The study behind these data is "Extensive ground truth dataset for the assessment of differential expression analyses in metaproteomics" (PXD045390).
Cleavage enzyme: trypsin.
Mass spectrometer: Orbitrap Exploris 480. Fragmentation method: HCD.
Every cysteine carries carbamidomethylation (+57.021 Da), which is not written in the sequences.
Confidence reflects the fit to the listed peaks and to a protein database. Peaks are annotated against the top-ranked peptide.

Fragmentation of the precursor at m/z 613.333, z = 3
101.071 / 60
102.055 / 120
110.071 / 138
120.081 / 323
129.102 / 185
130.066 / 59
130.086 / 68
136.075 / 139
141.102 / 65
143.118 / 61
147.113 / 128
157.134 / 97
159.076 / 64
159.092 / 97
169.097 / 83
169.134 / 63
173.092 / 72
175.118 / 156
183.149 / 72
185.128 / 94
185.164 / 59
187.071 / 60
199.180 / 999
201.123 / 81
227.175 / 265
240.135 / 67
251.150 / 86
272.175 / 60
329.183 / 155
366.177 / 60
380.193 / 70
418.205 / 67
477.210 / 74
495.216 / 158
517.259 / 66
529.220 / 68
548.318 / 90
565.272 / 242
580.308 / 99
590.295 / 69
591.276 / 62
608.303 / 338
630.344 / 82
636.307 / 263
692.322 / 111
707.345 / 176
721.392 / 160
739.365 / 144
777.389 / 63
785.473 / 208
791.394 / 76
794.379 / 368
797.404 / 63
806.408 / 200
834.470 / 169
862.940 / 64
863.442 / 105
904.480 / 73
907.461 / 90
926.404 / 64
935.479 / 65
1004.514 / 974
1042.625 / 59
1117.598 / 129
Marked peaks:
199.180 → a2+
1004.514 → y9+
794.379 → y7+
120.081 → imm F
227.175 → b2+
636.307 → y5+
565.272 → y4+
806.408 → y14++
707.345 → y6+
834.470 → b7+
721.392 → b6+
495.216 → int. EVEH
175.118 → y1+
110.071 → imm H
1117.598 → y10+
102.055 → imm E
907.461 → y8+
251.150 → int. HL
201.123 → int. LS
380.193 → int. EHL
418.205 → y3+
159.076 → int. SA
797.404 → y14-H2O++
366.177 → int. VEH
ID: LIEVEHLPLSAAFNER
Confidence: 99%
Alternative assignments: -
Modifications: none | Elemental formula: C83H132N22O25 | Matched intensity: 59% | Backbone bonds with an ion: 10 of 15 | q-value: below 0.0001 | Order not shown by the fragments: E3-H6, N14-E15